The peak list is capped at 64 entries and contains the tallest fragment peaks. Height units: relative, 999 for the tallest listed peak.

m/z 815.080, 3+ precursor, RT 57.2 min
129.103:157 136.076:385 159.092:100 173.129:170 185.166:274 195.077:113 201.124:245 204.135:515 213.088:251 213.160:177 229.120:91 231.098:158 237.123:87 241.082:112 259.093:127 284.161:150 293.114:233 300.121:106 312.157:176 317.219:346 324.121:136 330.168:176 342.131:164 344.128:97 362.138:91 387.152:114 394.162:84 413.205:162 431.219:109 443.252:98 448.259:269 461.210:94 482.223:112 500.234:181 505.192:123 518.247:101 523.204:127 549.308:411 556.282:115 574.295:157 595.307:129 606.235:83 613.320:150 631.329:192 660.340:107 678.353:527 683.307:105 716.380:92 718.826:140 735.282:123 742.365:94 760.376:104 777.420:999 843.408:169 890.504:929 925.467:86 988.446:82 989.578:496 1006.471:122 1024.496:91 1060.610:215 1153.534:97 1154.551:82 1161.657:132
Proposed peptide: ISTESIQ[Deamidated]TYEETAVIVETMIGK
Confidence: confident, 99%
Lower-ranked matches: none found
Matched intensity: 81%; Source protein: Filensin (BFSP1, Q12934); Measured neutral mass: 2442.218 Da; Order not fixed by the main ion series: I1-S2, T3-E4, T8-E10, G21-K22
Peaks accounted for: 129.10 -> y1-H2O; 136.08 -> imm Y; 173.13 -> a2; 185.17 -> internal VI-CO; 201.12 -> b2; 204.14 -> y2; 213.09 -> internal TE-H2O; 213.16 -> internal VI; 229.12 -> internal VE; 231.10 -> internal TE; 241.08 -> internal EE-H2O; 259.09 -> internal EE; 284.16 -> b3-H2O; 293.11 -> internal YE; 312.16 -> internal ESI-H2O; 317.22 -> y3; 330.17 -> internal ESI; 344.13 -> internal ETM-H2O; 362.14 -> internal ETM; 394.16 -> internal Q[Deamidated]TY; 413.21 -> b4-H2O; 431.22 -> b4; 443.25 -> internal IVET; 448.26 -> y4; 461.21 -> internal VETM; 500.23 -> b5-H2O; 518.25 -> b5; 523.20 -> internal Q[Deamidated]TYE; 549.31 -> y5; 613.32 -> b6-H2O; 631.33 -> b6; 660.34 -> y6-H2O; 678.35 -> y6; 742.37 -> b7-H2O; 760.38 -> b7; 777.42 -> y7; 843.41 -> b8-H2O; 890.50 -> y8; 989.58 -> y9; 1006.47 -> b9-H2O; 1060.61 -> y10; 1153.53 -> b10; 1161.66 -> y11

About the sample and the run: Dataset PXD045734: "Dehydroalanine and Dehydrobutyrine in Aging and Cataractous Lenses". The sample derives from Homo sapiens. Conditions of this sample: material: lens fiber cells; extract: urea-insoluble fraction; lens region: outer nucleus. Protease for the digest: trypsin. Mass spectrometer: Q Exactive. Fragmentation method: HCD.